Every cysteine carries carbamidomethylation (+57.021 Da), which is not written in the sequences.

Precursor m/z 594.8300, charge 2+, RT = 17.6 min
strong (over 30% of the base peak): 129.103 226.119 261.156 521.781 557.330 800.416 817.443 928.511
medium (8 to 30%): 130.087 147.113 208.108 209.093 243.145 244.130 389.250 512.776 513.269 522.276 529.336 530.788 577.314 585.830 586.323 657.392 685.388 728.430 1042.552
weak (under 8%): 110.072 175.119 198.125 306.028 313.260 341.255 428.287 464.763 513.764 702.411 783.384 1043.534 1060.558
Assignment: GK[+42.0470]ISEQDKNK
Reliability: 85%
Molecular formula: C50H89N15O18; Intensity explained: 75%; Organism: Homo sapiens
Assignments: 129.103: y1-H2O, 130.087: y1-NH3, 147.113: y1, 243.145: y2-H2O, 244.130: y2-NH3, 261.156: y2, 313.260: a3, 341.255: b3, 389.250: y3, 428.287: b4, 464.763: b8++, 512.776: b9-H2O++, 513.269: b9-NH3++, 521.781: b9++, 529.336: a5, 557.330: b5, 585.830: prec-H2O++, 586.323: prec-NH3++, 657.392: a6, 685.388: b6, 783.384: b7-NH3, 800.416: b7, 928.511: b8, 1042.552: b9

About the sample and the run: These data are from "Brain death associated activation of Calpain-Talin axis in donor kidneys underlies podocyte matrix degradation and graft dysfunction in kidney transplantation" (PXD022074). The sample was sourced from Homo sapiens. Sample details: run type: fraction series; material: kidney cortex biopsy, pooled; fraction: gel slice 10. For digestion, trypsin was used. Data were collected on Q Exactive HF.